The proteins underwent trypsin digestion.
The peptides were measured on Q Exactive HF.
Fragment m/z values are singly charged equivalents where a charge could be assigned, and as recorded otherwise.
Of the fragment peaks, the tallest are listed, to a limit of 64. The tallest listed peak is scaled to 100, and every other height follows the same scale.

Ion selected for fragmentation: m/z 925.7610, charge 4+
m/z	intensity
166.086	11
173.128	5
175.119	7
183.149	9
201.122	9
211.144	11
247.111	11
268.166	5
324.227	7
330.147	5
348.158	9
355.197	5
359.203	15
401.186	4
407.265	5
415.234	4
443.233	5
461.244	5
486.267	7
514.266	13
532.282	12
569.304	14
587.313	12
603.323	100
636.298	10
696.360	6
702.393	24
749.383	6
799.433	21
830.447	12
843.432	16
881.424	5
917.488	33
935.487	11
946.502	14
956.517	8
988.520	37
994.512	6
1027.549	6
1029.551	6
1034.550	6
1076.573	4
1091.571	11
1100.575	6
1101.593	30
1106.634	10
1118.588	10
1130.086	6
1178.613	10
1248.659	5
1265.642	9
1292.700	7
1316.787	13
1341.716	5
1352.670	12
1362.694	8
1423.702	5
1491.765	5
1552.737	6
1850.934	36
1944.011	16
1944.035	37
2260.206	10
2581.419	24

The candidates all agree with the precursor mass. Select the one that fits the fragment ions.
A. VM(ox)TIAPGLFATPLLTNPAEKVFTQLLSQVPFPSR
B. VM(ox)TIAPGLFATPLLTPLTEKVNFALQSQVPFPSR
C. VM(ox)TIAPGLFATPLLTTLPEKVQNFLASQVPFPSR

C (VM(ox)TIAPGLFATPLLTTLPEKVQNFLASQVPFPSR). Compare the matched b and y ions: 13 for A, 13 for B and 18 for C.

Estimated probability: 99%
Fragment ions:
- y1, 175.119
- int PL-CO, 183.149
- int PL, 211.144
- b2, 247.111
- int PGL, 268.166
- int PLL, 324.227
- b3-H2O, 330.147
- b3, 348.158
- int PEK, 355.197
- y3, 359.203
- int PGLF, 415.234
- b4-H2O, 443.233
- b4, 461.244
- int PGLFA, 486.267
- b5-H2O, 514.266
- b5, 532.282
- int PGLFAT, 587.313
- y5, 603.323
- y6, 702.393
- b8, 799.433
- y7, 830.447
- y8, 917.488
- b9, 946.502
- y9, 988.520
- b11-H2O, 1100.575
- y10, 1101.593
- b11, 1118.588
- y11, 1248.659
- y12, 1362.694
- y17, 1944.035
- b24-H2O, 2581.419